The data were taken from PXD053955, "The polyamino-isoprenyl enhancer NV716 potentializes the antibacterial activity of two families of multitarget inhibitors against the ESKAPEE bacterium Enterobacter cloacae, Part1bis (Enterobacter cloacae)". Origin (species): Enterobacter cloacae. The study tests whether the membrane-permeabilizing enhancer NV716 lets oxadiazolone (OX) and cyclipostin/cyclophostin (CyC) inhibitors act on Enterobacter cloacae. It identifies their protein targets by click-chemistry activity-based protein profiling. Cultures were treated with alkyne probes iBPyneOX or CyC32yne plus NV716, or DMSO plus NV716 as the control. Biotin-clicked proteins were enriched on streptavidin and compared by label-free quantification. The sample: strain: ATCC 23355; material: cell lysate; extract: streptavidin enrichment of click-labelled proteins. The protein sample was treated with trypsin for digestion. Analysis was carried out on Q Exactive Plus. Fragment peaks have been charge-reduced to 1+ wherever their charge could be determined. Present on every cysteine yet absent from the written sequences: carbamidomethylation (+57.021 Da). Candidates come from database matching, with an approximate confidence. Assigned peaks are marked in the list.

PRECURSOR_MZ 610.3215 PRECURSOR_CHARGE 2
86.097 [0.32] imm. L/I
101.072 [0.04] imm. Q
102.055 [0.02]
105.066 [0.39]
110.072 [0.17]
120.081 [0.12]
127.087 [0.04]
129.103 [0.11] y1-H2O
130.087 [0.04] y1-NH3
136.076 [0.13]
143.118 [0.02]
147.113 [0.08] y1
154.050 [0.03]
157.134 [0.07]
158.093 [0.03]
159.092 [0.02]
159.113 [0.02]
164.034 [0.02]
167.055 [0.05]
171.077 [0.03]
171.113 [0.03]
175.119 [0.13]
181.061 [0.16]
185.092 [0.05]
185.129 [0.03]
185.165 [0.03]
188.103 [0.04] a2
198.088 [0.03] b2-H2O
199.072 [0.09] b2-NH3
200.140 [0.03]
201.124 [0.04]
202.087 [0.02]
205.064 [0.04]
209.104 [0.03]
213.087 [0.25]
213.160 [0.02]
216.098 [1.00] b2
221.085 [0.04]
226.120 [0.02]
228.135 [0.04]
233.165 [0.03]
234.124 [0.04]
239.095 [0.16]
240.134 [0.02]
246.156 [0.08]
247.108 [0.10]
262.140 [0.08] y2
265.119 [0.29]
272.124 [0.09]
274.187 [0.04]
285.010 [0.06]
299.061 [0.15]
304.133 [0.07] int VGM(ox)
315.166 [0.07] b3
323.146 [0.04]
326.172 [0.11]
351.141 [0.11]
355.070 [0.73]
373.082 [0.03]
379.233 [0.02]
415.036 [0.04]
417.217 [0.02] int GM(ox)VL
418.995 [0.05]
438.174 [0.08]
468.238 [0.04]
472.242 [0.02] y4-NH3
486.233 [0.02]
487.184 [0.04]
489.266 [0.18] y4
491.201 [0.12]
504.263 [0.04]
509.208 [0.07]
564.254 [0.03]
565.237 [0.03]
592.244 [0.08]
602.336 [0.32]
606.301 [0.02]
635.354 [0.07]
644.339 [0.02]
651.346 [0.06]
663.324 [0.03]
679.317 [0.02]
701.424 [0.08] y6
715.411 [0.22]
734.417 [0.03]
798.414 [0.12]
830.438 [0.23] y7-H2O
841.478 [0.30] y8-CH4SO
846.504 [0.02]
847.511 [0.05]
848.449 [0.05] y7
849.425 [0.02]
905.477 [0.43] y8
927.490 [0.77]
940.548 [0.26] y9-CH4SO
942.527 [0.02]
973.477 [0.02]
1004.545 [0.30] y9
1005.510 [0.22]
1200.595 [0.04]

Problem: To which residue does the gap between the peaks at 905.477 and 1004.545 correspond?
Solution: Subtraction gives 99.068, which matches the residue mass of valine (V) (99.068).

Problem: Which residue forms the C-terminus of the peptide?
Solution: Lysine (K)

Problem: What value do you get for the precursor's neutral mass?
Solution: 1218.628 Da, where the mass equals 2 times (m/z − 1.00728).

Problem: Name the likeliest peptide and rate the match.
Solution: SQVGM(ox)VLNLDK
ID confidence: 0.99
Competing matches: none close

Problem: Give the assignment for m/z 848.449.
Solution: That peak, m/z 848.449, is y7: the last 7 residues (MVLNLDK), charge 1+.

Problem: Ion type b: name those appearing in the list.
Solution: b2 and b3.

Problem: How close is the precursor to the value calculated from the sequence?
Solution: Using the theoretical m/z of 610.3212, one obtains an error of +0.5 ppm.